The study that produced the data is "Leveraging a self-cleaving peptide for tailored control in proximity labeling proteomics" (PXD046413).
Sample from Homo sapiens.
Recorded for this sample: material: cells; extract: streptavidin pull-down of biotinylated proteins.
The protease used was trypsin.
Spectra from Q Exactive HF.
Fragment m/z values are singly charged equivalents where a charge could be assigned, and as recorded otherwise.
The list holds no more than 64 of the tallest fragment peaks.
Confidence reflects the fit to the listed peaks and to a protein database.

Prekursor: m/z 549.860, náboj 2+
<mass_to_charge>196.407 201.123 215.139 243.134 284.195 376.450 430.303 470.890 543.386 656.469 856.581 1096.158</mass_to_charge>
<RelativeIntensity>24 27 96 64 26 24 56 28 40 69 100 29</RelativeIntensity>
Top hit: LETVILGLLK (fairly high)
Molecular formula: C52H95N11O14
Monoisotopic mass: 1097.7060 Da
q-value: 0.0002
Peptide ends: one end was not made by the enzyme
Order taken from the database: L1-E2, T3-V4, G7-K10
Explained peaks: {"y8": 856.58, "a2": 215.14, "y6": 656.47, "b2": 243.13, "y4": 430.30, "y5": 543.39, "int TV": 201.12, "int ILG": 284.20}